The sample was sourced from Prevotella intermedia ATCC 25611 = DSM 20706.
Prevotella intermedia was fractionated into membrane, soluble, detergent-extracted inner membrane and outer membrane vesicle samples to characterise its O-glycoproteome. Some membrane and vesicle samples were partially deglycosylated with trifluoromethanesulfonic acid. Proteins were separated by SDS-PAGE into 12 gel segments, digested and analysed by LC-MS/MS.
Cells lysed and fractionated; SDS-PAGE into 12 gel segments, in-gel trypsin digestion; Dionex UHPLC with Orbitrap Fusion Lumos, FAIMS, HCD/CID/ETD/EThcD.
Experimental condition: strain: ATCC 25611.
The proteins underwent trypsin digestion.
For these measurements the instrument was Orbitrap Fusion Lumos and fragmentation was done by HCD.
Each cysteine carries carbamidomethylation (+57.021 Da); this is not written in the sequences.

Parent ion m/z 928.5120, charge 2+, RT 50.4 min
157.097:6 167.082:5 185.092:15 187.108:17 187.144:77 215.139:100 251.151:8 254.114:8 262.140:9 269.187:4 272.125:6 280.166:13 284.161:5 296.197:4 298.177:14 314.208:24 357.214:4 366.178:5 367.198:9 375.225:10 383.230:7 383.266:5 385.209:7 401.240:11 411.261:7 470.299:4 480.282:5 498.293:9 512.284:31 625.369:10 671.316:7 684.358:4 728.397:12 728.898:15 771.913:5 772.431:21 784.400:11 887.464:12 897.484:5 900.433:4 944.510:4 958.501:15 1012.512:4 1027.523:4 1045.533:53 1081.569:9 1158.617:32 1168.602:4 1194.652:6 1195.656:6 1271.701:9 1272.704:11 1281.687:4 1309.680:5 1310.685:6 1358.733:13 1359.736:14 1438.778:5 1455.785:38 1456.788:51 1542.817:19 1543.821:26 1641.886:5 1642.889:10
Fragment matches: 262.14 (y2), 375.23 (y3), 512.28 (y4), 625.37 (y5), 772.43 (y6), 887.46 (y7), 958.50 (y8), 1045.53 (y9), 1158.62 (y10), 1271.70 (y11), 1358.73 (y12), 1455.79 (y13), 728.40 (y13^2+), 1542.82 (y14), 771.91 (y14^2+), 1641.89 (y15), 215.14 (b2), 314.21 (b3), 401.24 (b4), 498.29 (b5), 357.21 (y3-H2O), 1027.52 (y9-H2O), 296.20 (b3-H2O), 383.23 (b4-H2O), 480.28 (b5-H2O), 187.14 (a2), 470.30 (a5), 157.10 (int SP-CO), 167.08 (int SP-H2O), 185.09 (int SP), 187.11 (int VS), 251.15 (int LH), 254.11 (int SPS-H2O), 272.13 (int SPS), 280.17 (int PSL-H2O), 284.16 (int VSP), 298.18 (int PSL), 366.18 (int HLD), 385.21 (int SPSL), 411.26 (int PSLL), 728.90 (y13^2+ 13C), 1272.70 (y11 13C), 1359.74 (y12 13C), 1456.79 (y13 13C), 1543.82 (y14 13C), 1642.89 (y15 13C)
Leading candidate: TLVSPSLLSADFLHLDK, 0.99
Calculated monoisotopic mass: 1855.0091 Da
Error: +0.2 ppm
Intensity explained: 89%
Bonds covered: 14 of 16
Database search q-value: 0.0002
Source protein: Ribulose-phosphate 3-epimerase (rpe, A0A2D3L4B5)
Species: Prevotella intermedia
Stretches of unproven order: T1-L2, D16-K17